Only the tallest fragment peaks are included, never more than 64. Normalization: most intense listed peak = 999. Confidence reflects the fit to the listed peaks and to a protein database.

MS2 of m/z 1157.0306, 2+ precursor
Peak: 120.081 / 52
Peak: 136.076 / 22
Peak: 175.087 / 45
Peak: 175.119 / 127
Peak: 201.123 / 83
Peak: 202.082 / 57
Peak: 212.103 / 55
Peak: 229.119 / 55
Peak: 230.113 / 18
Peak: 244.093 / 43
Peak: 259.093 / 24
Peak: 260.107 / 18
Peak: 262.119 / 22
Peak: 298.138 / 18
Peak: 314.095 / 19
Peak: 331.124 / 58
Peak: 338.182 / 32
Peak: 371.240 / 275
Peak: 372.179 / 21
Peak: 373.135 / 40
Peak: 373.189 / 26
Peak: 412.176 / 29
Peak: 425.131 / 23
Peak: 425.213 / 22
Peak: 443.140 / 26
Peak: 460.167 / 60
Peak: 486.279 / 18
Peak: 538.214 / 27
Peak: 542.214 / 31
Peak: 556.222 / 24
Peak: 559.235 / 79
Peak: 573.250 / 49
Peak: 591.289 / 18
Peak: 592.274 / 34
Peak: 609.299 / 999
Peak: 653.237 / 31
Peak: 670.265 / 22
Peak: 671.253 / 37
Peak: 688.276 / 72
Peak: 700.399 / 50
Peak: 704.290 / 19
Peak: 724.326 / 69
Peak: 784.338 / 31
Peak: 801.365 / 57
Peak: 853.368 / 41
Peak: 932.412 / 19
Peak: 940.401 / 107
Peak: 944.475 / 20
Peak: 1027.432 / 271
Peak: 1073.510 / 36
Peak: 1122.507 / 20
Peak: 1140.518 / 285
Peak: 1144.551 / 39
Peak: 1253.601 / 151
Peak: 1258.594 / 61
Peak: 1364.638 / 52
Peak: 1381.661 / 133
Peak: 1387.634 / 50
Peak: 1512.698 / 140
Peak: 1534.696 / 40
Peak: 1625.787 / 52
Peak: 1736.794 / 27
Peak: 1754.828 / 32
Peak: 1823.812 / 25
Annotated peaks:
136.076 → Imm-Y
175.119 → y1
201.123 → a2
202.082 → int. SN
229.119 → b2
244.093 → int. NE
259.093 → int. EE
260.107 → int. MQ
298.138 → b3-H2O
331.124 → int. SNE
338.182 → y2
372.179 → int. EEL
373.135 → int. NEE
373.189 → int. LMQ
425.213 → y3
460.167 → int. SNEE
542.214 → b5-NH3
559.235 → b5
591.289 → y5-H2O
592.274 → y5-NH3
609.299 → y5
670.265 → b6-H2O
671.253 → b6-NH3
688.276 → b6
724.326 → y6
784.338 → b7-NH3
801.365 → b7
853.368 → y7
932.412 → b8
940.401 → y8
1027.432 → y9
1122.507 → y10-H2O
1140.518 → y10
1253.601 → y11
1364.638 → y12-NH3
1381.661 → y12
1512.698 → y13
1625.787 → y14
1754.828 → y15
Rank 1: DISNEELMQILSSEDPSSYR
Probability: 0.99
Mods: none; Monoisotopic mass: 2312.0478 Da; Bonds covered: 15 of 19; Residues the ladder does not order: D1-I2, S3-E5, P16-S17

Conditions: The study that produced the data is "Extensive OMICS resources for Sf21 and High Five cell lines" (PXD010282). The study's record names Spodoptera frugiperda and Trichoplusia ni. Sample conditions: strain: Sf21; material: cells; extract: tryptic peptides, high pH reversed-phase prefractionated; method: MaxQuant Andromeda peak list, HCD FTMS. Peptides were produced with trypsin as the protease. Where isotope peaks gave a fragment's charge, it was converted to its singly charged m/z.